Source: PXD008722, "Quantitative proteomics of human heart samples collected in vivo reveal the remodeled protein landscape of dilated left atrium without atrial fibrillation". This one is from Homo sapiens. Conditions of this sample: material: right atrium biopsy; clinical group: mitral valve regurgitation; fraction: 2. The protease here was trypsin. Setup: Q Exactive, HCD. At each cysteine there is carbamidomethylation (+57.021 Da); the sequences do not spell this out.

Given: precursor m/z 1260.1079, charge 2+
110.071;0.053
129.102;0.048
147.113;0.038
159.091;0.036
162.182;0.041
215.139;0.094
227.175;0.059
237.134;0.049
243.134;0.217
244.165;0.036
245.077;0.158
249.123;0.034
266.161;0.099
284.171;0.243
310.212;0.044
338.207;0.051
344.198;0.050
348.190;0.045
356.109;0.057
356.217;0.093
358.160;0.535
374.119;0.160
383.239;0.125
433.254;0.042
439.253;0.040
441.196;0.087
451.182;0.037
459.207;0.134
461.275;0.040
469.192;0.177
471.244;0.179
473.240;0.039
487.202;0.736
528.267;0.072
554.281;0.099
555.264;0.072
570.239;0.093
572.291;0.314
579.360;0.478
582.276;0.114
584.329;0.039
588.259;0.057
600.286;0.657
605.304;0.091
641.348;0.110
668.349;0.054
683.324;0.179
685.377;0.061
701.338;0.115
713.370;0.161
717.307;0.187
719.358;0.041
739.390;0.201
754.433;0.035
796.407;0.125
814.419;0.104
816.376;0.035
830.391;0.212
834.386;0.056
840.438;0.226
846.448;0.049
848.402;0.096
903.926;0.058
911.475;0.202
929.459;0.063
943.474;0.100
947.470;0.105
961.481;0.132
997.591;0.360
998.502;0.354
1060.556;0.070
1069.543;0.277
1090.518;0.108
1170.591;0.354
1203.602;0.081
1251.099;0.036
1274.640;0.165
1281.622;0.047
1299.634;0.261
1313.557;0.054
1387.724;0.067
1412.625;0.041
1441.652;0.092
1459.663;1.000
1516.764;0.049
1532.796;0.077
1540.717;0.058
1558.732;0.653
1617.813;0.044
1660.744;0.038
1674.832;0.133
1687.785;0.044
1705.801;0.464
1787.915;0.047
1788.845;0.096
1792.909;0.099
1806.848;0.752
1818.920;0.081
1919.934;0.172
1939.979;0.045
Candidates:
#1 IEDELITFVCETASATCPVVHK: confident, 99%
PTMs: only the fixed ones | Backbone bonds with an ion: 19 of 21 | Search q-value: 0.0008 | Protein: Collagen alpha-1(XIV) chain (COL14A1, Q05707) | Protein positions: 1201-1222 | Species: Homo sapiens | Residues whose order the peaks leave open: I1-E2, P18-V19
Fragment assignments:
mz,ion
110.071,H immonium
129.102,y1-H2O
147.113,y1
215.139,a2
227.175,int(LI)
237.134,int(VH)
243.134,b2
245.077,int(ED)
249.123,int(TF)
266.161,y2-H2O
284.171,y2
338.207,int(ELI-H2O)
348.190,int(TFV)
356.109,int(EDE-H2O)
356.217,int(ELI)
358.160,b3
374.119,int(EDE)
383.239,y3
433.254,int(PVVH)
459.207,a4
461.275,int(ITFV)
469.192,b4-H2O
471.244,int(DELI)
487.202,b4
572.291,a5
579.360,y5
582.276,b5-H2O
600.286,b5
685.377,a6
713.370,b6
739.390,y6
796.407,b7-H2O
814.419,b7
840.438,y7
903.926,y16²⁺
911.475,y8
943.474,b8-H2O
961.481,b8
998.502,y9
1060.556,b9
1069.543,y10
1170.591,y11
1251.099,precursor-H2O²⁺
1281.622,y12-H2O
1299.634,y12
1441.652,y13-H2O
1459.663,y13
1540.717,y14-H2O
1558.732,y14
1687.785,y15-H2O
1705.801,y15
1788.845,y16-H2O
1806.848,y16
1919.934,y17